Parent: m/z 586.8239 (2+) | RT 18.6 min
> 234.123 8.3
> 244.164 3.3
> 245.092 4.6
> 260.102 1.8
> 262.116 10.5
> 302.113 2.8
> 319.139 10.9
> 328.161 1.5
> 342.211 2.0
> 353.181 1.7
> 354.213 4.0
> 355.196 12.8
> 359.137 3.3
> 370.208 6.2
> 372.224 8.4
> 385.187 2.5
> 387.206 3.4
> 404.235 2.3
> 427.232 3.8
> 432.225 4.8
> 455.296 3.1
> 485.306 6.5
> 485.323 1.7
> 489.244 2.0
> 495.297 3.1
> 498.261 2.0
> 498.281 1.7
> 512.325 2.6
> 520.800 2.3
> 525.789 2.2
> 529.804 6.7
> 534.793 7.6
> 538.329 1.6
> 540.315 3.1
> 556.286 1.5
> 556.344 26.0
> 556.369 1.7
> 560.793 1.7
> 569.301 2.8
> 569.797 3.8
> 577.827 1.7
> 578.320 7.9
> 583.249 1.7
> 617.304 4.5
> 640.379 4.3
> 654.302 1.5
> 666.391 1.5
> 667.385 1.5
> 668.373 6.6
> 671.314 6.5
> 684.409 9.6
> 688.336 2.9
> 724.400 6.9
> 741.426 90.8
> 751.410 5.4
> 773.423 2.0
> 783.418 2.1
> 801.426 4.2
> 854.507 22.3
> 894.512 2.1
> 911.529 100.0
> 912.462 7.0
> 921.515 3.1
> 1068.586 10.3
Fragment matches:
234.123 → a2
244.164 → y2
245.092 → b2-NH3
262.116 → b2
302.113 → b3-NH3
319.139 → b3
354.213 → y3-H2O
355.196 → y3-NH3
370.208 → internal LGQA
372.224 → y3
432.225 → b4
485.306 → y4
489.244 → b5
529.804 → y10^2
556.344 → y5
577.827 → precursor-H2O^2
578.320 → precursor-NH3^2
617.304 → b6
667.385 → y6-NH3
671.314 → b7-NH3
684.409 → y6
688.336 → b7
724.400 → y7-NH3
741.426 → y7
783.418 → b8-H2O
801.426 → b8
854.507 → y8
894.512 → y9-NH3
911.529 → y9
912.462 → b9-NH3
Proposed sequence: NFGLGQAIQPK - almost certain
Modified residues: none; Formula: C53H85N15O15; Explained intensity: 79%; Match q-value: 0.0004

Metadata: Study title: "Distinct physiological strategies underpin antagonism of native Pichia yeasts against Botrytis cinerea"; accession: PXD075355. Species listed for the study: Pichia kudriavzevii and Pichia kluyveri. Sample conditions: material: cells from culture; treatment: mono-culture. The enzyme used for digestion was trypsin. Measurements were performed with timsTOF Pro as the instrument.